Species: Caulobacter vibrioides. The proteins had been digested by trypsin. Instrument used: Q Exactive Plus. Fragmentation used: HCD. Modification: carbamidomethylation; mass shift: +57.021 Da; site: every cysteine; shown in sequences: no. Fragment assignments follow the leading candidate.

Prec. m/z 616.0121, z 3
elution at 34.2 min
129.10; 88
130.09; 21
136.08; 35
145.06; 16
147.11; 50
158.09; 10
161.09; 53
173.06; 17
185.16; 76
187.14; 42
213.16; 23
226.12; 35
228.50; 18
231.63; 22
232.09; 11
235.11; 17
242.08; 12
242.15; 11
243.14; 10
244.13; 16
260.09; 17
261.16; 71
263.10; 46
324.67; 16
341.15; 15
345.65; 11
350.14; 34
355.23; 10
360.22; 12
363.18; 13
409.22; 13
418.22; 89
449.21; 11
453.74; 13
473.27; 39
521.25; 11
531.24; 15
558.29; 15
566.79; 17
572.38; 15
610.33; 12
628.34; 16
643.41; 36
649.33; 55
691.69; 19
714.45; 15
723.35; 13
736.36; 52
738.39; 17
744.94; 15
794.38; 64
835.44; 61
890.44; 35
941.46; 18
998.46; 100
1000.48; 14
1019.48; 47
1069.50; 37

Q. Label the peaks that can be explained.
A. y1 +K (147.11); y2 +N (261.16); y3 +V (360.22); y5 +VI (572.38); y6 +A (643.41); y7 +A (714.45); b2 +DG (173.06); b3 +S (260.09); b6 +VIR (628.34); b8 +FD (890.44); b10(2+) +KN (566.79); y1-H2O (129.10); y1-NH3 (130.09); y2-H2O (243.14); y2-NH3 (244.13); b3-H2O (242.08); b4-H2O (341.15); b10-NH3(2+) (558.29); a2 (145.06); a3 (232.09); p-NH3(3+) (610.33); int(AAV) (242.15); int(AAVI) (355.23)

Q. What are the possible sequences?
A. {"DGSVIRFDKNAAVIVNK": "firm"}
Another precursor seems to contribute: KGDFFGAAFAPAGHPSAAK [z=3] - y5 (473.27); b7 (723.35); y8 (738.39); b8 (794.38); y9 (835.44); b9 (941.46)